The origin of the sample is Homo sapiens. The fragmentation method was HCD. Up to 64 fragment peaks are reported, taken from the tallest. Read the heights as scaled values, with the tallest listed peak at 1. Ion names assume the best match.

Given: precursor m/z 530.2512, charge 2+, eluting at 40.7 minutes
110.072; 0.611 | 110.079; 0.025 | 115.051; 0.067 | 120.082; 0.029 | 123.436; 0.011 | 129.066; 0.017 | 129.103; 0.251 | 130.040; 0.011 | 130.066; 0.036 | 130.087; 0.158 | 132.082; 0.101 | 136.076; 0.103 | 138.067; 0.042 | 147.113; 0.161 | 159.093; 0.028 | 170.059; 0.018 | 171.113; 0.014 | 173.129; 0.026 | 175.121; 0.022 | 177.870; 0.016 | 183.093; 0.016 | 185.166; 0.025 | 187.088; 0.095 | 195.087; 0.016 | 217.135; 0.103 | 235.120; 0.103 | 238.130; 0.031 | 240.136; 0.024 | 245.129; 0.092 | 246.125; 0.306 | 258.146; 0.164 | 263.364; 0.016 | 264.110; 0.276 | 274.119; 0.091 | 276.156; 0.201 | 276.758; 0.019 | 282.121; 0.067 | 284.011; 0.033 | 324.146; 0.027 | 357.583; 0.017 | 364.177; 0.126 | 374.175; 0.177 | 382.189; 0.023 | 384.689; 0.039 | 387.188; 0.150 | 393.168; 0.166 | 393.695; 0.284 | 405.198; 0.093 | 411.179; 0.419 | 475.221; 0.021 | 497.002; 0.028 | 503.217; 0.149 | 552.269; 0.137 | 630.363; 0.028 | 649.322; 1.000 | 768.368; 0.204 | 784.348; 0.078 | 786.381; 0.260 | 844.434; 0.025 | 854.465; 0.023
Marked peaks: 147.113 y1 | 276.156 y2 | 405.198 y3 | 552.269 y4 | 649.322 y5 | 786.381 y6 | 393.695 y6(2+) | 274.119 b2 | 411.179 b3 | 784.348 b6 | 129.103 y1-H2O | 130.087 y1-NH3 | 258.146 y2-H2O | 387.188 y3-H2O | 768.368 y6-H2O | 384.689 y6-H2O(2+) | 393.168 b3-H2O | 246.125 a2 | 217.135 int(PF-CO) | 235.120 int(HP) | 245.129 int(PF) | 324.146 int(WH) | 374.175 int(PFE) | 382.189 int(HPF) | 503.217 int(PFEE) | 110.072 H immonium | 120.082 F immonium | 159.093 W immonium
Plausible peptides:
#1 SWHPFEEK (confidence 0.99)
Theoretical neutral mass: 1058.4821 Da | Protein match: DDB1- and CUL4-associated factor 11 (DCAF11, Q8TEB1) | Location: 490-497 | Organism: Homo sapiens | Observed mass: 1058.488 Da | Residues the ladder does not order: S1-W2